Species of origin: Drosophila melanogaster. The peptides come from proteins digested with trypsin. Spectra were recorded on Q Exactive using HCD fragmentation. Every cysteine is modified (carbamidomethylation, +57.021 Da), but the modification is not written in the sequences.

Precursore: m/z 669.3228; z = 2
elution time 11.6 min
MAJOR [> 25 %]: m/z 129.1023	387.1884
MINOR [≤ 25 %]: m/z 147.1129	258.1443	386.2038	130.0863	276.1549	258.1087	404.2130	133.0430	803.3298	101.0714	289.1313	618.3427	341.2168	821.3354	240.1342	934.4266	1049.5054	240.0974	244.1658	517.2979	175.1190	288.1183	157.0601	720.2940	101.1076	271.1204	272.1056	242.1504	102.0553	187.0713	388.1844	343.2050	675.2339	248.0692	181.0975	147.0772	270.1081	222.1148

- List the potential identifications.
  #1 KCSGTGETIQEK | 99%

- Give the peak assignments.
  - immonium Q, 101.0714
- a1, 101.1076
- immonium E, 102.0553
- y1-H2O, 129.1023
- y1-NH3, 130.0863
- immonium C(cam), 133.0430
- y1, 147.1129
- internal-GE, 187.0713
- internal-QE-H2O, 240.0974
- internal-IQ, 242.1504
- internal-CS, 248.0692
- internal-QE, 258.1087
- y2-H2O, 258.1443
- internal-TGE-H2O, 270.1081
- b2-H2O, 271.1204
- b2-NH3, 272.1056
- y2, 276.1549
- internal-TGE, 288.1183
- b2, 289.1313
- y3-H2O, 386.2038
- y3-NH3, 387.1884
- y3, 404.2130
- y4, 517.2979
- y5, 618.3427
- b7, 720.2940
- b8-H2O, 803.3298
- b8, 821.3354
- b9, 934.4266
- y10, 1049.5054

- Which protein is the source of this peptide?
  DnaJ-like-2, isoform A (Droj2, Q9VFV9), residues 185 to 196.